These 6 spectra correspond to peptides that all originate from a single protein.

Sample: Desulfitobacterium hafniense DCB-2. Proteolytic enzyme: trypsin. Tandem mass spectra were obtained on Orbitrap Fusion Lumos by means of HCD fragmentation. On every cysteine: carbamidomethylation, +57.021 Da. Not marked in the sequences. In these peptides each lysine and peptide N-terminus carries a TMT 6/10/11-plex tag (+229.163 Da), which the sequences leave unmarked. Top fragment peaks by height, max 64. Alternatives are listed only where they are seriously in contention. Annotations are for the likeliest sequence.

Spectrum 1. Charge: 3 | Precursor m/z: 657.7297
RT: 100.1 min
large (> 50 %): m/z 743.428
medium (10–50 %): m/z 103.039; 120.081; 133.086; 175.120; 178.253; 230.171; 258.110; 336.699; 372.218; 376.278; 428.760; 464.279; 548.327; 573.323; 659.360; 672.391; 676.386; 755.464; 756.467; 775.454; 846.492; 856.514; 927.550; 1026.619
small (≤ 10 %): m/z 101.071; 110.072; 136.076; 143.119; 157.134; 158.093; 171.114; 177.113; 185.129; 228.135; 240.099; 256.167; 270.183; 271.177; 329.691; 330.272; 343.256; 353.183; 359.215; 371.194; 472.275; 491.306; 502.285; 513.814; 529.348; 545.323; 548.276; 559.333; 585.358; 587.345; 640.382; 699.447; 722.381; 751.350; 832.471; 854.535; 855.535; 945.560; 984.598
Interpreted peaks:
376.278 → y1
491.306 → y2
548.327 → y3
676.386 → y4
775.454 → y5
846.492 → y6
945.560 → y7
502.285 → b3
573.323 → b4
672.391 → b5
743.428 → b6
856.514 → b7
927.550 → b8
1026.619 → b9
659.360 → y4-NH3
329.691 → y4-H2O^2
464.279 → y7-H2O^2
513.814 → y8-H2O^2
545.323 → a4
143.119 → internal-AV-CO
157.134 → internal-AI-CO
171.114 → internal-AV
185.129 → internal-AI
228.135 → internal-VQ
256.167 → internal-AIA
270.183 → internal-AVV
101.071 → immonium Q
230.171 → tag ion
Call: GTNAVAIAVVAVQGDK (99%)

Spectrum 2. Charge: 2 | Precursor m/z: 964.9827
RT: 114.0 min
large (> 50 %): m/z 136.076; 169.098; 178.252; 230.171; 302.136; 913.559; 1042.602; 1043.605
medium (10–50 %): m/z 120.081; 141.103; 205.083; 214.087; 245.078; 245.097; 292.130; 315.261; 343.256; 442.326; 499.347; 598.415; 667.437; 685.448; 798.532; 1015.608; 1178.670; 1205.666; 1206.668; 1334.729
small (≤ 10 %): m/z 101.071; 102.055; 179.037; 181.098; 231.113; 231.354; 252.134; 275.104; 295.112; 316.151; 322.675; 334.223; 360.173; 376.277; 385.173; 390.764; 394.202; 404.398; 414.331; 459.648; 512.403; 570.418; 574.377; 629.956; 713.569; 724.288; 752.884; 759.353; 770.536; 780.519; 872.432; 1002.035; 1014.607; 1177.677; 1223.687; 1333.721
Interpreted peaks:
205.083 → y2
302.136 → y3
343.256 → b1
442.326 → b2
499.347 → b3
598.415 → b4
685.448 → b5
798.532 → b6
913.559 → b7
1042.602 → b8
1205.666 → b9
1333.721 → b10
385.173 → y4-CH4SO
667.437 → b5-H2O
780.519 → b6-H2O
315.261 → a1
414.331 → a2
570.418 → a4
770.536 → a6
1014.607 → a8
1177.677 → a9
141.103 → internal-PA-CO
169.098 → internal-PA
245.078 → internal-DE
245.097 → internal-M[+15.9949]P
292.130 → internal-YQ
295.112 → internal-FM[+15.9949]
316.151 → internal-SLD
101.071 → immonium Q
102.055 → immonium E
120.081 → immonium F
136.076 → immonium Y
230.171 → tag ion
1043.605 → b8+i
Call: IVGVSLDEYQFM[+15.9949]PAD (99%)

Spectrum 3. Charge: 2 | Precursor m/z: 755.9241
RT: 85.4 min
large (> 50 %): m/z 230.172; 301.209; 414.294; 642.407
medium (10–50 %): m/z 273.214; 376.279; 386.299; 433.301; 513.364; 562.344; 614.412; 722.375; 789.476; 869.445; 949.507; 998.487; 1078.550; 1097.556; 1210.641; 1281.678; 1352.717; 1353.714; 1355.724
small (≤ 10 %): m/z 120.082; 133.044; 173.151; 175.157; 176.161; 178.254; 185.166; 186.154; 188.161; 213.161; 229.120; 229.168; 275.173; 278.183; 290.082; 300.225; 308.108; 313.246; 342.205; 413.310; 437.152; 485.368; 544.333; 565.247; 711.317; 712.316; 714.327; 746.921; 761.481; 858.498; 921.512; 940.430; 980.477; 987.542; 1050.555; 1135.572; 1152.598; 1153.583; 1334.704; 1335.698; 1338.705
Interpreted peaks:
376.279 → y1
433.301 → y2
562.344 → y3
722.375 → y4
869.445 → y5
998.487 → y6
1097.556 → y7
1210.641 → y8
301.209 → b1
414.294 → b2
513.364 → b3
642.407 → b4
789.476 → b5
949.507 → b6
1078.550 → b7
1135.572 → b8
544.333 → y3-H2O
980.477 → y6-H2O
273.214 → a1
386.299 → a2
485.368 → a3
614.412 → a4
761.481 → a5
921.512 → a6
1050.555 → a7
746.921 → prec-H2O^2
185.166 → internal-IV-CO
213.161 → internal-IV
229.120 → internal-VE
290.082 → internal-CE
308.108 → internal-FC
342.205 → internal-IVE
437.152 → internal-EFC
120.082 → immonium F
133.044 → immonium C(cam)
230.172 → tag ion
Call: AIVEFCEGK (99%)

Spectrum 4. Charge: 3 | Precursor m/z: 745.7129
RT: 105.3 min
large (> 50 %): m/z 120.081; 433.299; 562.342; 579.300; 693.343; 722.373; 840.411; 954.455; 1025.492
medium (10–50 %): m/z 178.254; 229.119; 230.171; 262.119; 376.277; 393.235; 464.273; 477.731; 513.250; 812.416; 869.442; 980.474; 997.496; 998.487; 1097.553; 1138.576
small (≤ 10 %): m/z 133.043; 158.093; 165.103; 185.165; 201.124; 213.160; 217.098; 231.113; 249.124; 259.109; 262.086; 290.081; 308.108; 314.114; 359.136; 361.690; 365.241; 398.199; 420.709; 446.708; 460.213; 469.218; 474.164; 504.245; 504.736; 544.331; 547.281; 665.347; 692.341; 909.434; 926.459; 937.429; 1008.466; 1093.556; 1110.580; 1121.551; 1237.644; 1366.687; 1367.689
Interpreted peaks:
376.277 → y1
433.299 → y2
562.342 → y3
722.373 → y4
361.690 → y4^2
869.442 → y5
998.487 → y6
1097.553 → y7
393.235 → b1
464.273 → b2
579.300 → b3
693.343 → b4
840.411 → b5
954.455 → b6
1025.492 → b7
1138.576 → b8
1237.644 → b9
1366.687 → b10
544.331 → y3-H2O
980.474 → y6-H2O
937.429 → b6-NH3
1008.466 → b7-NH3
1121.551 → b8-NH3
365.241 → a1
665.347 → a4
812.416 → a5
926.459 → a6
997.496 → a7
1110.580 → a8
185.165 → internal-IV-CO
201.124 → internal-VE-CO
213.160 → internal-IV
229.119 → internal-VE
262.086 → internal-CE-CO
262.119 → internal-NF
290.081 → internal-CE
308.108 → internal-FC
120.081 → immonium F
133.043 → immonium C(cam)
230.171 → tag ion
1367.689 → b10+i
Call: YADNFNAIVEFCEGK (99%)

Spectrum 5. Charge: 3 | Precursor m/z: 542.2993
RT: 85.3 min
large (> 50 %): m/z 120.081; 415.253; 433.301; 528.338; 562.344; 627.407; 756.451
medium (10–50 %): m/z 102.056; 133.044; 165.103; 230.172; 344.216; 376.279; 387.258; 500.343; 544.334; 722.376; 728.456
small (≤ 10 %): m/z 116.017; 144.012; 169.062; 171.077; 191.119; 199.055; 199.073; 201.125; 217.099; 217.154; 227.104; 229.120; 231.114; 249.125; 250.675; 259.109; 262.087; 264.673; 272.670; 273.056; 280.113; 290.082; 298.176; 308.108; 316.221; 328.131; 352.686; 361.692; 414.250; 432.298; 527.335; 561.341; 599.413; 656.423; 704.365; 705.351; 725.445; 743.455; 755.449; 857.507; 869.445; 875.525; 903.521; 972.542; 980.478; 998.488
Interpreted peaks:
376.279 → y1
433.301 → y2
217.154 → y2^2
562.344 → y3
722.376 → y4
361.692 → y4^2
869.445 → y5
998.488 → y6
344.216 → b1
415.253 → b2
528.338 → b3
627.407 → b4
756.451 → b5
903.521 → b6
544.334 → y3-H2O
272.670 → y3-H2O^2
704.365 → y4-H2O
705.351 → y4-NH3
352.686 → y4-H2O^2
980.478 → y6-H2O
316.221 → a1
387.258 → a2
500.343 → a3
599.413 → a4
728.456 → a5
875.525 → a6
201.125 → internal-VE-CO
229.120 → internal-VE
262.087 → internal-CE-CO
280.113 → internal-FC-CO
290.082 → internal-CE
308.108 → internal-FC
102.056 → immonium E
120.081 → immonium F
133.044 → immonium C(cam)
230.172 → tag ion
Call: NAIVEFCEGK (99%)

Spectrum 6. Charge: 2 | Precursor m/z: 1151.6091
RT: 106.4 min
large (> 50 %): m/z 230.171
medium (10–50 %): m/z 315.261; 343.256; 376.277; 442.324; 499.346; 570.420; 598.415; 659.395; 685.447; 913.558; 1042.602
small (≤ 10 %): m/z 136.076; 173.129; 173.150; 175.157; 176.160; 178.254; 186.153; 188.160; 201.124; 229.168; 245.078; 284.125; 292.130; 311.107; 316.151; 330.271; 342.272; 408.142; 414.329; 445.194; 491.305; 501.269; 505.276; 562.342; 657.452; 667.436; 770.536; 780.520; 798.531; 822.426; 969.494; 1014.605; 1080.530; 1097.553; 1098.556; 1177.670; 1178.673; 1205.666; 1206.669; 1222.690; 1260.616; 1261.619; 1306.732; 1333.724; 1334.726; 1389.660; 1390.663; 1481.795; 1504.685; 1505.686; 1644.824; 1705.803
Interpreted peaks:
376.277 → y1
491.305 → y2
562.342 → y3
659.395 → y4
822.426 → y5
969.494 → y6
1097.553 → y7
1260.616 → y8
1389.660 → y9
1504.685 → y10
343.256 → b1
442.324 → b2
499.346 → b3
598.415 → b4
685.447 → b5
798.531 → b6
913.558 → b7
1042.602 → b8
1205.666 → b9
1333.724 → b10
1080.530 → y7-NH3
667.436 → b5-H2O
780.520 → b6-H2O
315.261 → a1
414.329 → a2
570.420 → a4
657.452 → a5
770.536 → a6
1014.605 → a8
1177.670 → a9
173.129 → internal-SL-CO
201.124 → internal-SL
245.078 → internal-DE
284.125 → internal-PAD
292.130 → internal-YQ
311.107 → internal-FM[+31.9898]
316.151 → internal-SLD
408.142 → internal-DEY
445.194 → internal-SLDE
136.076 → immonium Y
230.171 → tag ion
1098.556 → y7+i
1178.673 → a9+i
1206.669 → b9+i
1261.619 → y8+i
1334.726 → b10+i
1505.686 → y10+i
Call: IVGVSLDEYQFM[+31.9898]PADK (90%)

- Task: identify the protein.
  Uncharacterized protein (Dhaf_3720, B8FRH6).

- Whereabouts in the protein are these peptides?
  GTNAVAIAVVAVQGDK (47-62), IVGVSLDEYQFMPAD (63-77), IVGVSLDEYQFMPADK (63-78), YADNFNAIVEFCEGK (124-138), NAIVEFCEGK (129-138), AIVEFCEGK (130-138).

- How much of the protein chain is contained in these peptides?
  The covered part amounts to 47 of 183 residues (26%).